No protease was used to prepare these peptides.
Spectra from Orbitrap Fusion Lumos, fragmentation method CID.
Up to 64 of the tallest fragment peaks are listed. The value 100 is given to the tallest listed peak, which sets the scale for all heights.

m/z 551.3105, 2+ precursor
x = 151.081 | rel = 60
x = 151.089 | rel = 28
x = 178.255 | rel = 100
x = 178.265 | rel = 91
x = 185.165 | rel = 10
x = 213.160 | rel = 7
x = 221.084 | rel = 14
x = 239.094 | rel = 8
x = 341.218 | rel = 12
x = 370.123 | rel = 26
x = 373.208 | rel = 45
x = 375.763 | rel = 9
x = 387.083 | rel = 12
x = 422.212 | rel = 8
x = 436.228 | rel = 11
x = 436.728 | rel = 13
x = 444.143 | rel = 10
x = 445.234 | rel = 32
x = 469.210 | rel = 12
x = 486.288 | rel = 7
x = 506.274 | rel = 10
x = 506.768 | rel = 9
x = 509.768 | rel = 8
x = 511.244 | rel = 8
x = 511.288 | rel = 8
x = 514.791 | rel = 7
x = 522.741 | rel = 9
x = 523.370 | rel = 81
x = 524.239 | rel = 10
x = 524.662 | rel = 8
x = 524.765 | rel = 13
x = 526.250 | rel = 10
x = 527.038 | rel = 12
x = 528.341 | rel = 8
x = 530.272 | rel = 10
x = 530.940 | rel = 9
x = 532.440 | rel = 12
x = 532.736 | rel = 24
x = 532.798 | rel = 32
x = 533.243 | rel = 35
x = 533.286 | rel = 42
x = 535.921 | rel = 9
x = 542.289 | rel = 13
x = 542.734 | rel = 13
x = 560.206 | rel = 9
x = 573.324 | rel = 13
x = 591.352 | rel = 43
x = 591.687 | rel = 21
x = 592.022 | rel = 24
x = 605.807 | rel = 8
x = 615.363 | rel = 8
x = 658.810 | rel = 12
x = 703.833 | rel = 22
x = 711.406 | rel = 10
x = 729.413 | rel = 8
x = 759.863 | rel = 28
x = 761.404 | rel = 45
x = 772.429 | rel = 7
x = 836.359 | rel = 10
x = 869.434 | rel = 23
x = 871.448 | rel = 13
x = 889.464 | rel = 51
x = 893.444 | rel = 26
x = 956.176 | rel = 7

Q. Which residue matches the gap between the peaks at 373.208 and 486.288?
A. The residue mass of leucine or isoleucine (L/I) is 113.084, which matches the gap of 113.080.

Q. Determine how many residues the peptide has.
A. Number of residues: 10.

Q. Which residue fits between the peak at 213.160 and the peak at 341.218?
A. Gap of 128.058 observed, consistent with residue mass 128.059 for glutamine (Q).

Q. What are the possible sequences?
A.
  VIQTSSLPEK (99%)

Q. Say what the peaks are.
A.
185.165: a2
213.160: b2
341.218: b3
373.208: y3
436.228: y8-H2O^2
445.234: y8^2
486.288: y4
511.288: b5-H2O
573.324: y5
711.406: b7-H2O
729.413: b7
761.404: y7
871.448: y8-H2O
889.464: y8

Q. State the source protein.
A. Leucine-rich repeat-containing protein 49 (LRRC49, Q8IUZ0), residues 24 to 33.

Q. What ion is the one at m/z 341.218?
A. m/z 341.218 is due to b3, that is, the first 3 residues (VIQ), charge 1+.

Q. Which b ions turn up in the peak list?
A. b2, b3 and b7.

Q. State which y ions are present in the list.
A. y3, y4, y5, y7 and y8.